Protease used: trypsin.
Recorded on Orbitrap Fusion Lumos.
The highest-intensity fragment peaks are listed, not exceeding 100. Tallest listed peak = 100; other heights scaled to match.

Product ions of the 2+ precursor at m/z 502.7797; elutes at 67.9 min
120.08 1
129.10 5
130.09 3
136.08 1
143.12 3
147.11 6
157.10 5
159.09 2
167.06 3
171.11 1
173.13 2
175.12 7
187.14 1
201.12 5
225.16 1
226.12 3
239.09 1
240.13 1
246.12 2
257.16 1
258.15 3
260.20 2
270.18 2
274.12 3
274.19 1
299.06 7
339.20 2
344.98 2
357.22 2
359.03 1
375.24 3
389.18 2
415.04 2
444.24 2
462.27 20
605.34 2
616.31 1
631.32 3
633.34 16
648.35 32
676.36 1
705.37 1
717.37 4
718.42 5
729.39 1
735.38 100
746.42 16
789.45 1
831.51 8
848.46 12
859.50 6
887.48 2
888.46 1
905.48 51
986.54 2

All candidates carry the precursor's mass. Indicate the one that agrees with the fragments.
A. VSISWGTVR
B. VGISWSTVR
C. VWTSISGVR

The answer is B, VGISWSTVR. The b and y ion matches total 5 for A, 11 for B and 3 for C.

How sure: 0.99
Labelled peaks: 735.38 = y6; 905.48 = y8; 648.35 = y5; 462.27 = y4; 848.46 = y7; 175.12 = y1; 157.10 = b2; 201.12 = int(IS); 129.10 = a2; 717.37 = y6-H2O; 375.24 = y3; 274.12 = int(SW); 143.12 = int(GI-CO); 631.32 = y5-NH3; 258.15 = int(GIS); 887.48 = y8-H2O; 159.09 = imm(W); 173.13 = int(IS-CO); 246.12 = int(SW-CO); 444.24 = y8-H2O^2; 270.18 = b3; 357.22 = b4; 339.20 = b4-H2O; 888.46 = y8-NH3; 171.11 = int(GI); 257.16 = y2-NH3; 274.19 = y2; 240.13 = int(GIS-H2O)